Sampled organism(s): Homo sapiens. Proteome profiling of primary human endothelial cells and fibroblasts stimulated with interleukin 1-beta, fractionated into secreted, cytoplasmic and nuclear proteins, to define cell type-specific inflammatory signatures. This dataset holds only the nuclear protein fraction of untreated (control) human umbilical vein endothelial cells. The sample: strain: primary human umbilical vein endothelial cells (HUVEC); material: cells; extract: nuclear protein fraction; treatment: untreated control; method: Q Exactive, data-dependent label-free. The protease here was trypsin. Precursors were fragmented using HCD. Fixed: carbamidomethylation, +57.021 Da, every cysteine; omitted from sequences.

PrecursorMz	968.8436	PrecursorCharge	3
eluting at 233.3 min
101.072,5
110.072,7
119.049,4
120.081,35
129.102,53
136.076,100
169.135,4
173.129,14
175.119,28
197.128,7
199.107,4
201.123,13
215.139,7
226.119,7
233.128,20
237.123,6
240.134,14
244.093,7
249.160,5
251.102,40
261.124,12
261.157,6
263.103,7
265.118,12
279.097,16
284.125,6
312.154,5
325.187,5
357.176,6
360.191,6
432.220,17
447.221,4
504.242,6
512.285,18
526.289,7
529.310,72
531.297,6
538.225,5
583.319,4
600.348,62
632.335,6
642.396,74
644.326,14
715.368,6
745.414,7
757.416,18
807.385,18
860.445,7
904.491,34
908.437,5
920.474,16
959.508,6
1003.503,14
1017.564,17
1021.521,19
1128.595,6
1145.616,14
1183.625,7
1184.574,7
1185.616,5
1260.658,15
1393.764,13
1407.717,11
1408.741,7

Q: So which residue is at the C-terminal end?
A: Arginine, R.

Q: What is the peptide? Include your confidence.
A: ASEKLDYITYLSIFDQLFDIPKER (0.99)

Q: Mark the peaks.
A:
136.076,Y immonium
642.396,y5
529.310,y4
251.102,int. DY-CO
120.081,F immonium
904.491,y7
175.119,y1
1021.521,b9
807.385,b7
512.285,y4-NH3
757.416,y6
1017.564,y8
279.097,int. DY
920.474,b8
1260.658,y10
1003.503,b9-H2O
173.129,int. LS-CO
1145.616,y9
644.326,b6
201.123,int. LS
265.118,int. TY
1407.717,y11
244.093,int. DQ
263.103,int. FD
197.128,int. IT-H2O
1408.741,y23-NH3++
215.139,int. IT
1184.574,b10
357.176,int. DQL
1128.595,y9-NH3
504.242,int. IFDQ
237.123,int. TY-CO
101.072,Q immonium

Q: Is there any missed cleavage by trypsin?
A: The enzyme failed to cut after K4 and K22, giving a count of 2.

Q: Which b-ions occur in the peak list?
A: b6, b7, b8, b9 and b10.